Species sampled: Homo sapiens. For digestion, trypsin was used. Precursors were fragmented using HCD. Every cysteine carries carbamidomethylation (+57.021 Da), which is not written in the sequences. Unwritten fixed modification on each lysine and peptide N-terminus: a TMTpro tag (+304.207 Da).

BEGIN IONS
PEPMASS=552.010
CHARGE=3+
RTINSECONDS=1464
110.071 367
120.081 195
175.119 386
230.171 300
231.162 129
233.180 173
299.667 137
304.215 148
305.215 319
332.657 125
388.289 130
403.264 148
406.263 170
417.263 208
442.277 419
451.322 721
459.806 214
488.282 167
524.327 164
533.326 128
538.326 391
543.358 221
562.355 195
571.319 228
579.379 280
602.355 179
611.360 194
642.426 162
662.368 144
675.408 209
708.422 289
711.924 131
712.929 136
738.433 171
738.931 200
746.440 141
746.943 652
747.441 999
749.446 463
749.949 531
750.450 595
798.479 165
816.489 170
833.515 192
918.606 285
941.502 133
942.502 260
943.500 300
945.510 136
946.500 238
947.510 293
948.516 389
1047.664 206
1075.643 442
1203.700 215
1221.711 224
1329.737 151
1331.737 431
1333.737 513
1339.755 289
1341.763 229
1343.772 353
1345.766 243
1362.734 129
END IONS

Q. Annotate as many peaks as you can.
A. 451.32: y1, 579.38: y2, 708.42: y3, 231.16: b1++, 833.52: b5, 417.26: b5++, 1075.64: b7, 538.33: b7++, 1203.70: b8, 602.36: b8++, 562.36: y2-NH3, 543.36: b2-NH3, 642.43: b3-NH3, 816.49: b5-NH3, 305.22: cleaved tag

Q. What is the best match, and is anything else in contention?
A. RVVSSIEQK
Confidence: 0.98

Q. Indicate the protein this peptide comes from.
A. 14-3-3 protein zeta/delta (YWHAZ, P63104), residues 60 to 68.